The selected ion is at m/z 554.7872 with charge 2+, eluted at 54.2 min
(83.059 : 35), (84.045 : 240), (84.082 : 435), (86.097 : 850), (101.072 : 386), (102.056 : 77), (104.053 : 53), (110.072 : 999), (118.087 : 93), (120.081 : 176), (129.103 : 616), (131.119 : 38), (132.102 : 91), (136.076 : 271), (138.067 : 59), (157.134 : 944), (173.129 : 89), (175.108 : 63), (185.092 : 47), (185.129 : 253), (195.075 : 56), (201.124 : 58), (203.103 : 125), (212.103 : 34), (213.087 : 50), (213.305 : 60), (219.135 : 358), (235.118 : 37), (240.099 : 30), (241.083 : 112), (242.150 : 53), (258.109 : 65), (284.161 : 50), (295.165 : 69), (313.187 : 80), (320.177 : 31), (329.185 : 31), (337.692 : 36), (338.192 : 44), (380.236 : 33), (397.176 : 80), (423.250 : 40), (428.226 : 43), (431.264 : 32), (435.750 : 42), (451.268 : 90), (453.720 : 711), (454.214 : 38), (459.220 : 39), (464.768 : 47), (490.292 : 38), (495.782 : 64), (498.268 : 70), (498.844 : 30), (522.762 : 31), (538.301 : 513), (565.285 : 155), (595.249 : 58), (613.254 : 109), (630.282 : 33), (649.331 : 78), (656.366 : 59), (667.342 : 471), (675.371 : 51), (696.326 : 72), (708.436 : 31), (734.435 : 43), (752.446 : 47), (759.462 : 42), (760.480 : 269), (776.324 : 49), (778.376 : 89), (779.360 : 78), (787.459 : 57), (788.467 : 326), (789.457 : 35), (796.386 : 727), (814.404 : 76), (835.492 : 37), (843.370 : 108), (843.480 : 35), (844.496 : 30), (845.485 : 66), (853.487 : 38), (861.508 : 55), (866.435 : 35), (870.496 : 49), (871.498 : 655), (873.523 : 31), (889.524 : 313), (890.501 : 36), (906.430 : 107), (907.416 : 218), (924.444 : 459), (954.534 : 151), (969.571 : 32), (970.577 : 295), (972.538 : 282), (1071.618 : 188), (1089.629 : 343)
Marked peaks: 132.102 = y1, 295.165 = y2, 451.268 = y3, 538.301 = y4, 667.342 = y5, 796.386 = y6, 924.444 = y7, 185.129 = b2, 313.187 = b3, 814.404 = b7, 649.331 = y5-H2O, 778.376 = y6-H2O, 779.360 = y6-NH3, 906.430 = y7-H2O, 907.416 = y7-NH3, 453.720 = y7-H2O++, 454.214 = y7-NH3++, 157.134 = a2, 84.045 = imm. E-H2O, 86.097 = imm. L/I, 101.072 = imm. Q, 102.056 = imm. E, 136.076 = imm. Y
Suggested sequence: ALQEESRYL (confidence 99%)
Chemical formula: C48H77N13O17; Monoisotopic mass: 1107.5560 Da; Mass error: +3.4 ppm; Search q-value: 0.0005; Protein match: CREB/ATF bZIP transcription factor (CREBZF, Q9NS37); Protein positions: 259-267; Taxon: Homo sapiens; Precursor neutral mass: 1107.560 Da

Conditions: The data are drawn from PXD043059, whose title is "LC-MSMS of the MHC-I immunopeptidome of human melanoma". This one is from Homo sapiens. Conditions of this sample: extract: MHC class I immunoprecipitated peptides. The peptides under study were measured in the absence of a protease digestion step. Source instrument: orbitrap.